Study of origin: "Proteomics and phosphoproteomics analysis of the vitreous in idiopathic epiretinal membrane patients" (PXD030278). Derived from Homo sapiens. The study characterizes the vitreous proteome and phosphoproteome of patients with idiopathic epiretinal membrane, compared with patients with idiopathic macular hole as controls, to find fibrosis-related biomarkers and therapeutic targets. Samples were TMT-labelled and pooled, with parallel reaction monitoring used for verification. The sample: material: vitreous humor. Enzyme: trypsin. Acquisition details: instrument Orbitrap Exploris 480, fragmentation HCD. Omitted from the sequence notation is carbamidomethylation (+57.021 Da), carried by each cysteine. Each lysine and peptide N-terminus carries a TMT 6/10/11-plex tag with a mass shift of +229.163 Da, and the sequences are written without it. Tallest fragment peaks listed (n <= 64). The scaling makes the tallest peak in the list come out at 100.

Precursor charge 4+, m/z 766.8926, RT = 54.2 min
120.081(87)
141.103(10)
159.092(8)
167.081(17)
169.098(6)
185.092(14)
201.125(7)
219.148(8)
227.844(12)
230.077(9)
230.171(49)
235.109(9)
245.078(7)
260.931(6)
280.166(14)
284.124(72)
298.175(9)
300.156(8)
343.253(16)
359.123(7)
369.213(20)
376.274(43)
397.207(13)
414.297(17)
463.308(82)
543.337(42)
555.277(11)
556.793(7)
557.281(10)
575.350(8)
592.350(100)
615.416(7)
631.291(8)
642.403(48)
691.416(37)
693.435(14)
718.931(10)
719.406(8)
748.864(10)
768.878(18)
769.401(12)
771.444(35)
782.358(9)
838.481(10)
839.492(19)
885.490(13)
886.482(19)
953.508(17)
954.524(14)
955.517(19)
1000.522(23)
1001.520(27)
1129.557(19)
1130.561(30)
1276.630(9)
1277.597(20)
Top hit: IAEVENDEM[Oxidation]PADLPSLAADFVESK
How sure: tentative
Lower-ranked matches: IAEVENDEMP[Oxidation]ADLPSLAADFVESK, doubtful; IAEVENDEMPADLP[Oxidation]SLAADFVESK, doubtful
Annotation, assuming the first:
F immonium 120.081
int(PA-CO) 141.103
int(PS-H2O) 167.081
int(PA) 169.098
int(PS) 185.092
int(SL) 201.125
int(ND) 230.077
whole tag 230.171
int(DE) 245.078
int(LPS-H2O) 280.166
int(PAD) 284.124
int(LPS) 298.175
int(AEV) 300.156
b1 343.253
int(PSLA) 369.213
y1 376.274
int(PADL) 397.207
b2 414.297
y2 463.308
b3 543.337
int(PSLAAD) 555.277
y3 592.350
b4 642.403
y4 691.416
b5 771.444
y5 838.481
b6 885.490
y15-NH3 2+ 886.482
y6 953.508
b7 1000.522
b7 isotope 1001.520
b8 1129.557